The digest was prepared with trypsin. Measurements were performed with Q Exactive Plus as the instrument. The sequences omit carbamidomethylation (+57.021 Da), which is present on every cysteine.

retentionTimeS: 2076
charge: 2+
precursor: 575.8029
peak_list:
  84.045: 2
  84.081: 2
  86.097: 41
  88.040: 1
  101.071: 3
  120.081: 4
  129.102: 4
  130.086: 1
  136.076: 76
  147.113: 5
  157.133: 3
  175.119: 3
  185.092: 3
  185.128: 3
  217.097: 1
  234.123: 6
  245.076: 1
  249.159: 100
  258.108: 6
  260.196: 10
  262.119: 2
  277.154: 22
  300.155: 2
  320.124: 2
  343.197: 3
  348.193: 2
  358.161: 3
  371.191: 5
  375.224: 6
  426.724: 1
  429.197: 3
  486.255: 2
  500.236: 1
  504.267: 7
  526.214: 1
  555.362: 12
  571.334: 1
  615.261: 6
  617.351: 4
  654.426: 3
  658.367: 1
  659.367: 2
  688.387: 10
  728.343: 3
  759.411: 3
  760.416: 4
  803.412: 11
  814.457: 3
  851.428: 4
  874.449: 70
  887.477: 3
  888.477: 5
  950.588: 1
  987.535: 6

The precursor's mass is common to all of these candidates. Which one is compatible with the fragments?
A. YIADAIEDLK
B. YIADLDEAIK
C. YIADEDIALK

A, namely YIADAIEDLK. Per candidate, the matched b and y ions number 11 for A, 8 for B and 8 for C.

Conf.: high
Explained peaks:
* 147.113 = y(1)
* 260.196 = y(2)
* 375.224 = y(3)
* 504.267 = y(4)
* 617.351 = y(5)
* 688.387 = y(6)
* 803.412 = y(7)
* 874.449 = y(8)
* 987.535 = y(9)
* 277.154 = b(2)
* 348.193 = b(3)
* 129.102 = y(1)-H2O
* 130.086 = y(1)-NH3
* 486.255 = y(4)-H2O
* 249.159 = a(2)
* 157.133 = int(IA-CO)
* 185.128 = int(IA)
* 245.076 = int(ED)
* 258.108 = int(ADA)
* 300.155 = int(IAD)
* 358.161 = int(IED)
* 371.191 = int(IADA)
* 429.197 = int(DAIE)
* 84.045 = Imm-E-H2O
* 84.081 = Imm-K-NH3
* 86.097 = Imm-L/I
* 88.040 = Imm-D
* 136.076 = Imm-Y